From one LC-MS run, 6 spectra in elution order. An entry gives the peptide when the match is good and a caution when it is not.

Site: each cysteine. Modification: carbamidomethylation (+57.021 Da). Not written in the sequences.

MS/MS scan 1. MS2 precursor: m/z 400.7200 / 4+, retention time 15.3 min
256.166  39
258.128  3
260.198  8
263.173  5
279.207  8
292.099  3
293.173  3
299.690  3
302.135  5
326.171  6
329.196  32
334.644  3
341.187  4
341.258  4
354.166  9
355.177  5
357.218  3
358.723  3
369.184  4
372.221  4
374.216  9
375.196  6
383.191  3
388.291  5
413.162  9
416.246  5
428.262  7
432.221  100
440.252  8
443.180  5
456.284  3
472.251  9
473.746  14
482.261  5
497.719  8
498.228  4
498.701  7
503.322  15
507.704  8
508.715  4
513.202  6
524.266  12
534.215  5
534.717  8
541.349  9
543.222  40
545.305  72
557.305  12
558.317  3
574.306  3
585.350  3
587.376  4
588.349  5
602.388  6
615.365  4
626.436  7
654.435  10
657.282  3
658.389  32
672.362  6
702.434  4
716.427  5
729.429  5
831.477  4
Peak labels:
260.198 → y2
388.291 → y3
503.322 → y4
602.388 → y5
716.427 → y6
358.723 → y6^2+
473.746 → y8^2+
524.266 → y9^2+
440.252 → b4
Best hit: VKPDLTDDNVDKLK
Assignment confidence: fairly confident, 90%
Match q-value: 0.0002
Peptide ends: one end was not made by the enzyme

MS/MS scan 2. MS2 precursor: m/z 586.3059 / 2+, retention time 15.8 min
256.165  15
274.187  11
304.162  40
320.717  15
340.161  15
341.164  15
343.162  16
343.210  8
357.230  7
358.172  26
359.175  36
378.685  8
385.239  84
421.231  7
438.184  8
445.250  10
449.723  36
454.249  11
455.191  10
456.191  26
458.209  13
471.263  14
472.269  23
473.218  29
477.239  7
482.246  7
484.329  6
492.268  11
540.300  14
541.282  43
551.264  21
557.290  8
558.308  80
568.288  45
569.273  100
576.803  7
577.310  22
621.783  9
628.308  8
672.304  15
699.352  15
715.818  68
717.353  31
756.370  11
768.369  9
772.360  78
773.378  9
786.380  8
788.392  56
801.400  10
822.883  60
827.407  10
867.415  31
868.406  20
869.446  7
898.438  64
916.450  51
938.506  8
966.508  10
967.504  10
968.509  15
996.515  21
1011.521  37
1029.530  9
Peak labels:
717.353 → y7
788.392 → y8
916.450 → y9
1029.530 → y10
256.165 → b3
898.438 → b9
449.723 → b9^2+
1011.521 → b10
Best hit: AAIQAGRDDLAA
Assignment confidence: confident, 99%
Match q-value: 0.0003
Peptide ends: one end was not made by the enzyme

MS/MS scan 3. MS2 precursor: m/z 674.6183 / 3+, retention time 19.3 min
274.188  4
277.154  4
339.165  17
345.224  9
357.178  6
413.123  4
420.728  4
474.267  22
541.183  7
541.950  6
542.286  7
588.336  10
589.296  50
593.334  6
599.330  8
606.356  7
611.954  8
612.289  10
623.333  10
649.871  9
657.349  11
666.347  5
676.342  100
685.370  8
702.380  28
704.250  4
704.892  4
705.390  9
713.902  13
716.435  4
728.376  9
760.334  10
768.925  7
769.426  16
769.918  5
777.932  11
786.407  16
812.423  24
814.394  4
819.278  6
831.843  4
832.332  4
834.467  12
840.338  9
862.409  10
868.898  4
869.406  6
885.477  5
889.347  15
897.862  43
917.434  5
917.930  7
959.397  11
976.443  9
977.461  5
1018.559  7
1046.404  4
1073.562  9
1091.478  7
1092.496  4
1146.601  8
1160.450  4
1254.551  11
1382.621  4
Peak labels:
274.188 → y2
345.224 → y3
474.267 → y4
589.296 → y5
702.380 → y6
862.409 → y7
976.443 → y8
1091.478 → y9
1254.551 → y10
1382.621 → y11
760.334 → y12^2+
840.338 → y13^2+
897.862 → y14^2+
1046.404 → b8
1160.450 → b9
831.843 → y13-NH3^2+
889.347 → y14-NH3^2+
413.123 → int N[Deamidated]CH
541.183 → int N[Deamidated]CHQ
Best hit: NLN[Deamidated]CHQYDNCLDEAVR
Assignment confidence: fairly confident, 95%
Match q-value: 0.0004

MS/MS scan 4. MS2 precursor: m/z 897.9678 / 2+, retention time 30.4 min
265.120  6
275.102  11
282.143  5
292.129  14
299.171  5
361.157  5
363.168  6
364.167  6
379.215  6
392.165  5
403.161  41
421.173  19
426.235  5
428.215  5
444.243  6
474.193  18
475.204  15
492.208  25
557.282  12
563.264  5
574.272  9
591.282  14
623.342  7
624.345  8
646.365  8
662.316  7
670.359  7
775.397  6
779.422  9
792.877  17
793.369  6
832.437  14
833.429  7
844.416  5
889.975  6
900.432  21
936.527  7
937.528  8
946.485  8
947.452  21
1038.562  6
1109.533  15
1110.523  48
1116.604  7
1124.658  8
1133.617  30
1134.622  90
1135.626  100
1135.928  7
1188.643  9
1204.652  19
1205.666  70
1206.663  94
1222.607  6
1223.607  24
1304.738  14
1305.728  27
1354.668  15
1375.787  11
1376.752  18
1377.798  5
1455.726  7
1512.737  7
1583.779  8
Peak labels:
623.342 → y5
779.422 → y7
1133.617 → y11
1204.652 → y12
421.173 → b3
492.208 → b4
591.282 → b5
662.316 → b6
1116.604 → y11-NH3
275.102 → b2-H2O
403.161 → b3-H2O
474.193 → b4-H2O
265.120 → a2
299.171 → int QAV
363.168 → int YQA
Best hit: EYQAVAPTGVGVFDTLK
Assignment confidence: fairly confident, 90%
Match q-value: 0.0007
Peptide ends: one end was not made by the enzyme

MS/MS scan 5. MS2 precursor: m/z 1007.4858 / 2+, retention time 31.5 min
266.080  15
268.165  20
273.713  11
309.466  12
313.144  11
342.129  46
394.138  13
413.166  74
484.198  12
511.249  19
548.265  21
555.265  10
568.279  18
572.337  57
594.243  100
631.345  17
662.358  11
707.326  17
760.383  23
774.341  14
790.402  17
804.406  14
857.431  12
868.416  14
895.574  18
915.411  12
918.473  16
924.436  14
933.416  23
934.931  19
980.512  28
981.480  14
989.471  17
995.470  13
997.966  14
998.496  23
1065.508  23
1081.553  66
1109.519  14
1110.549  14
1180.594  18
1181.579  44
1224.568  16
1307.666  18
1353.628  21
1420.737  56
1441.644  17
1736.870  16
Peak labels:
594.243 → y5
707.326 → y6
933.416 → y8
1224.568 → y10
1353.628 → y11
548.265 → b5
790.402 → b7
1081.553 → b9
1307.666 → b11
1420.737 → b12
915.411 → y8-H2O
998.496 → p-H2O^2+
342.129 → int PED
413.166 → int PEDA
Best hit: AVVDYLEKYPELPEDAY
Assignment confidence: fairly confident, 85%
Also possible: something else - doubtful, 15%
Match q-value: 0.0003
Peptide ends: one end was not made by the enzyme

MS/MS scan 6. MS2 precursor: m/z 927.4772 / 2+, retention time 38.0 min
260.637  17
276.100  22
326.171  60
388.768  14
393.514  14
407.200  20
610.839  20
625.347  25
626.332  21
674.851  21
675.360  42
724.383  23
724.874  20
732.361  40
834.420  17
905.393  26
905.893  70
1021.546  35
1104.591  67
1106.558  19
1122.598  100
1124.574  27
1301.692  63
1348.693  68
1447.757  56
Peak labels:
407.200 → y4
732.361 → y7
625.347 → b5
1021.546 → b9
1122.598 → b10
1348.693 → b12
674.851 → b12^2+
1447.757 → b13
724.383 → b13^2+
1104.591 → b10-H2O
276.100 → int MGS
326.171 → int PEV
Best hit: NLLFHPDALTPEVMGSL
Assignment confidence: tentative, 45%
Also possible: NLLFHPDAITPEVMGSL - tentative, 45%
These differ only by I and L, which have the same mass.

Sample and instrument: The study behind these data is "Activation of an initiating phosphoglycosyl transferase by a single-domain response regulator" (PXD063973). The sample under study is from Myxococcus xanthus DK 1622. Sample details: strain: DK1622 background; material: cells. Proteolysis: trypsin. Instrument: Orbitrap Exploris 480 (fragmentation by HCD).